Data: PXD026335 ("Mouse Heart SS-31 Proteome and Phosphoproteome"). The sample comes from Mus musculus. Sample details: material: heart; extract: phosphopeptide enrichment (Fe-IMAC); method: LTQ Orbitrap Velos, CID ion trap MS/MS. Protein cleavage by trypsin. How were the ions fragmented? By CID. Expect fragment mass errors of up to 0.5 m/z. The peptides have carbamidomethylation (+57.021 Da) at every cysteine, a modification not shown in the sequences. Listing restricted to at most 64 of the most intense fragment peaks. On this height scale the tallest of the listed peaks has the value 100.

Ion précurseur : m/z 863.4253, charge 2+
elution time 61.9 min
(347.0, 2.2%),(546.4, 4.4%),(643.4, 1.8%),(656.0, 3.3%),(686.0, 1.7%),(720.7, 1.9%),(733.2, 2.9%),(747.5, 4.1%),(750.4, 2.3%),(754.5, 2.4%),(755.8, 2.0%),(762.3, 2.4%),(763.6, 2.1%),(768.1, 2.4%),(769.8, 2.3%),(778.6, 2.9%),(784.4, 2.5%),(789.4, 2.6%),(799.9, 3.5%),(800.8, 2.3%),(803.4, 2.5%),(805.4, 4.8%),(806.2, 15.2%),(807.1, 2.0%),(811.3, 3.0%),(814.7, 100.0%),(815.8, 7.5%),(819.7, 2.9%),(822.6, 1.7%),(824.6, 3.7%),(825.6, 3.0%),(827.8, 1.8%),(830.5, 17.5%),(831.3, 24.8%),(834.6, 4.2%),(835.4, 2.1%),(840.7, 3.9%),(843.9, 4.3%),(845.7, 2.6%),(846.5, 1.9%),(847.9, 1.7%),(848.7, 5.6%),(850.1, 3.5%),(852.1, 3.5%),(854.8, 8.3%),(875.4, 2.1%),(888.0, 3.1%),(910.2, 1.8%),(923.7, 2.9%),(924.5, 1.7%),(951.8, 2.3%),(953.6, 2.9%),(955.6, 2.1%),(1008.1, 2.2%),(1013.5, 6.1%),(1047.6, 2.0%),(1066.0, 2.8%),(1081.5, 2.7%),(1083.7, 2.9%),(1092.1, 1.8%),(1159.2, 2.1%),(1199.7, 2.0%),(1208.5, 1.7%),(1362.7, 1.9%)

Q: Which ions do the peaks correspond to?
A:
347.0 y(3)
546.4 y(5)
814.7 p-H3PO4++
840.7 b(8)-H3PO4
953.6 b(9)-H3PO4

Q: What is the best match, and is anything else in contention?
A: TVTNNLKS[+79.9663]LEAQAEK
Assignment confidence: secure, 98%
Competing matches: -

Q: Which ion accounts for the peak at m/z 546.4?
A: m/z 546.4 is labelled y(5), which refers to the last 5 residues (AQAEK), charge 1+.